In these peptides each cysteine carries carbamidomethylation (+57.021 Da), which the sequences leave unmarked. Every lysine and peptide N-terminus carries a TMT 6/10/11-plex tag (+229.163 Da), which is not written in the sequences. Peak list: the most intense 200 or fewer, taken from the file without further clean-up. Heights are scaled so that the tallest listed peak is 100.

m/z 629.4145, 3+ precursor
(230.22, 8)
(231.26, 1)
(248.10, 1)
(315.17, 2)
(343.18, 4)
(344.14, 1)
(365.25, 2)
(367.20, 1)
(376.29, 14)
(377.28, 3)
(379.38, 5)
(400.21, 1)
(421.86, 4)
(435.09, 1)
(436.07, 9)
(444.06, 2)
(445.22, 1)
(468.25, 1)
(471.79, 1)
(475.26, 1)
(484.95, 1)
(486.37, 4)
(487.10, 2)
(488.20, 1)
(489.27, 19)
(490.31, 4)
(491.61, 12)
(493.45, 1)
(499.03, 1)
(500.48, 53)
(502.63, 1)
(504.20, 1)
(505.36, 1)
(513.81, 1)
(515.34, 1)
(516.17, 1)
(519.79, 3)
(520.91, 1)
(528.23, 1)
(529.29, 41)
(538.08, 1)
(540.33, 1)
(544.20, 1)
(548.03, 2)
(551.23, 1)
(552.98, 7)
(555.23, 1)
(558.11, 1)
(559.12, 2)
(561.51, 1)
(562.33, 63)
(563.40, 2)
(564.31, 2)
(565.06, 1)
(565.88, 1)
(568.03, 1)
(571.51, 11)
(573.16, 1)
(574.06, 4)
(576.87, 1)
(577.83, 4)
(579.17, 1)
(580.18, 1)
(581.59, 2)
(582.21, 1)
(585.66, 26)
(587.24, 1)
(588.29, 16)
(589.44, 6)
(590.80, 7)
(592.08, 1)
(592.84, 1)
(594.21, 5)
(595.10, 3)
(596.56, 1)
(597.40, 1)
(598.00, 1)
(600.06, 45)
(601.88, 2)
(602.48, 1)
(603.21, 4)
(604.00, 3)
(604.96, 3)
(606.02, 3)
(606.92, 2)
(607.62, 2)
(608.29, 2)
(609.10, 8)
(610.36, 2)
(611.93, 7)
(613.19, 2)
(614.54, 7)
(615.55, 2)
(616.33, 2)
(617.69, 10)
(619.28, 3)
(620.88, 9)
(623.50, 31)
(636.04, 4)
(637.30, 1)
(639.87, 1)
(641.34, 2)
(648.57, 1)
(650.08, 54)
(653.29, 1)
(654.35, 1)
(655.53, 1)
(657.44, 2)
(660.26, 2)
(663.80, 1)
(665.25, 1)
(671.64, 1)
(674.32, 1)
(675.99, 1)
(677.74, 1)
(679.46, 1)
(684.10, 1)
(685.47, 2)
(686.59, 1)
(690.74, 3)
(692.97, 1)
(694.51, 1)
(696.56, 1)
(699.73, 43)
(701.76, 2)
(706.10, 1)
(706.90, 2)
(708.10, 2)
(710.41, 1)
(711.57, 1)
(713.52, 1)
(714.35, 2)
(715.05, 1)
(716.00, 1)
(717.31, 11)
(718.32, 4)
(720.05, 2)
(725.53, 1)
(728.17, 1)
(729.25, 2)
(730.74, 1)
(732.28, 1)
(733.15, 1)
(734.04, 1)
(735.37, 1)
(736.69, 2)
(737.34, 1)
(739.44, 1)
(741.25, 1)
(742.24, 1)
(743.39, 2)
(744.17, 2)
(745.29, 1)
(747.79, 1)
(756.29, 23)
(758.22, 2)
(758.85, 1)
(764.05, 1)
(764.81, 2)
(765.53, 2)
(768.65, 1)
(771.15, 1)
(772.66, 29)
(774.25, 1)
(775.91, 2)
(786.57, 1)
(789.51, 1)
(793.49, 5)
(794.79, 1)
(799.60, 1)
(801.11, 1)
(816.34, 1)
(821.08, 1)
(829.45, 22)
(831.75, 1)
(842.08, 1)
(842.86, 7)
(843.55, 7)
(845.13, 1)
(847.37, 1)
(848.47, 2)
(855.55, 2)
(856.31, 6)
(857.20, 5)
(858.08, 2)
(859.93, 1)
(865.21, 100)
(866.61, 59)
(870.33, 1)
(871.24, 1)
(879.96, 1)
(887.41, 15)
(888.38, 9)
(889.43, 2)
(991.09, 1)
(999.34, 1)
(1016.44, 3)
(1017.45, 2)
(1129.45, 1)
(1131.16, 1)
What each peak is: y1 +K 376.29, y2 +L 489.27, y3 +V 588.29, y4 +E 717.31, y6 +GL 887.41, y7 +E 1016.44, y10²⁺ +GKI 772.66, b1 +I 343.18, b5²⁺ 500.48, b6²⁺ +G 529.29, b7²⁺ +L 585.66, b8²⁺ +E 650.08, b9²⁺ +V 699.73, b10²⁺ +L 756.29, a1 315.17, b4²⁺ or y6-NH3²⁺ 436.07, b5-H2O²⁺ or b5-NH3²⁺ 491.61, prec-H2O³⁺ 623.50, y1 M+1 377.28, y2 M+1 490.31, y3 M+1 589.44, y4 M+1 718.32, y6 M+1 888.38
Candidate sequences:
1) IGKIEGLEVLK	0.99
Modified residues: only the fixed ones
Chemical formula: C79[13C]12H159N16[15N]3O22
Theoretical neutral mass: 1885.2221 Da
Share of listed intensity explained: 41%
Bond coverage: 8 of 10
Protein match: Protein phosphatase 1 regulatory subunit 7 (Ppp1r7, Q3UM45)
Protein's organism: Mus musculus
Precursor neutral mass: 1885.222 Da
Residues the ladder does not order: G2-I4

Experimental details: This sample is of Mus musculus origin. The peptides result from digestion with trypsin. The data were collected using CID fragmentation. Low-resolution MS/MS; allow 0.5 m/z on fragment masses.